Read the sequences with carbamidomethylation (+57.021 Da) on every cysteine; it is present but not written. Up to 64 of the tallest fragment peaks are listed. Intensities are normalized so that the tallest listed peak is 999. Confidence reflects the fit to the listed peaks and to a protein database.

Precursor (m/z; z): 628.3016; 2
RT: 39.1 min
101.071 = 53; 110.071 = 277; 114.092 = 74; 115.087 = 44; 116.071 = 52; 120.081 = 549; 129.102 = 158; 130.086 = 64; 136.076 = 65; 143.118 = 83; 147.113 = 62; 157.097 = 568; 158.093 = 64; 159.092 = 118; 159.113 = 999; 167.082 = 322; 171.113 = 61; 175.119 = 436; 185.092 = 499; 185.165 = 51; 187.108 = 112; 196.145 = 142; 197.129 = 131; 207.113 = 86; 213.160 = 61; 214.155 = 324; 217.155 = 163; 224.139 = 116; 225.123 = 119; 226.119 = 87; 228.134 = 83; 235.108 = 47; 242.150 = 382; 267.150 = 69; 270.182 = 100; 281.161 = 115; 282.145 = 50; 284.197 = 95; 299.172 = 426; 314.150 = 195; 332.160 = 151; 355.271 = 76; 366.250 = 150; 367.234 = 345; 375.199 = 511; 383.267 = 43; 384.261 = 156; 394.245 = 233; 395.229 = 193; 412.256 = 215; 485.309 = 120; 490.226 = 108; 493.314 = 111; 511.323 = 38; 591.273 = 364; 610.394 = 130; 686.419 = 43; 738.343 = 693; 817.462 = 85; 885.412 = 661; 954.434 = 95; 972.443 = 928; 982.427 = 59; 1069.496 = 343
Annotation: imm F (120.081), internal PS-CO (157.097), y1-NH3 (158.093), a2 (159.113), internal PS-H2O (167.082), y1 (175.119), internal PS (185.092), b2 (187.108), internal VP (197.129), internal SF-CO (207.113), internal SF (235.108), internal PSF-H2O (314.150), internal PSF (332.160), y3 (375.199), y4 (490.226), y5 (591.273), y6 (738.343), y7 (885.412), y8-H2O (954.434), y8 (972.443), y9 (1069.496)
Proposed sequence: SVPSFFTDAER
Est. probability: 0.99
Mods: none
Calculated mass: 1254.5881 Da
Error: +0.5 ppm
Explained intensity: 59%
Backbone bonds with an ion: 8 of 10
Protein match: Heat shock protein 105 kDa (HSPH1, Q92598)
Taxon: Homo sapiens
Stretches of unproven order: S1-V2, A9-E10

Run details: The sample was taken from Homo sapiens. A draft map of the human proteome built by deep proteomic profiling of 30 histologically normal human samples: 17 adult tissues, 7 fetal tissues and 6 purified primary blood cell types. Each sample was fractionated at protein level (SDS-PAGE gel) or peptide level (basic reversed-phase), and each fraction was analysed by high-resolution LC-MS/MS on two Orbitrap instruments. The sample: clinical group: histologically normal; time: adult; material: monocytes; extract: basic reversed-phase peptide fractionation; method: basic reversed-phase fractionation, LTQ Orbitrap Velos; fraction: 10. Fragment ions were generated by HCD.